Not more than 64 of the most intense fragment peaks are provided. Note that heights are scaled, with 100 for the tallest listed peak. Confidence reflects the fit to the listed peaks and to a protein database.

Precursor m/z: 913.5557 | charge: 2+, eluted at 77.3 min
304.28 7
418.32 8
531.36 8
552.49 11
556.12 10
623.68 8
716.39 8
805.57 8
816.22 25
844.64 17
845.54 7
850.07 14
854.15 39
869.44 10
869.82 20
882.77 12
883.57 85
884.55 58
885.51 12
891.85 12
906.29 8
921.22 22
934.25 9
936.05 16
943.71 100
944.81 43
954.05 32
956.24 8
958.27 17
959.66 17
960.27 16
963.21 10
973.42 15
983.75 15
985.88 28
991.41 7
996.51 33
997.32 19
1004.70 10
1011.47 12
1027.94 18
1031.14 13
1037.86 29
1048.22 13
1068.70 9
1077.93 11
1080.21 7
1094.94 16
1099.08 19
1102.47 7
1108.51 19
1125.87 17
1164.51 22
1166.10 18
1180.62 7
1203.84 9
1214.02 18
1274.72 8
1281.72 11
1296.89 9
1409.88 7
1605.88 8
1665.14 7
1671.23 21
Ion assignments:
| m/z | ion |
|---|---|
| 418.32 | b1 |
| 531.36 | b2 |
| 552.49 | y2 |
| 556.12 | y7++ |
| 623.68 | y3 |
| 716.39 | b4 |
| 844.64 | b5 |
| 845.54 | b5 iso1 |
| 883.57 | y5 |
| 884.55 | y5 iso1 |
| 943.71 | b6 |
| 944.81 | b6 iso1 |
| 1203.84 | b8 |
| 1274.72 | b9 |
Match: [TMTpro]-ILGQQVPYATK[TMTpro], probability 0.99
Modifications: a TMTpro tag on the N-terminus and a TMTpro tag on K11
Elemental formula: C72[13C]14H142N16[15N]4O22
Backbone bonds with an ion: 7 of 10
Measured neutral mass: 1825.097 Da
Residues the ladder does not order: G3-Q4, P7-Y8, T10-K11

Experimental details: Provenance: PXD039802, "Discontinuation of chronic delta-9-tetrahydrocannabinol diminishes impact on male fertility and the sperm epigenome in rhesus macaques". Sample origin: Macaca mulatta. Sample details: run type: fraction series; material: seminal fluid; mixed conditions: pre-THC, moderate THC, heavy THC and post-discontinuation samples plus pooled reference. The proteins underwent trypsin digestion. Run on Orbitrap Fusion. Fragments were measured at unit resolution, so match them within 0.5 m/z.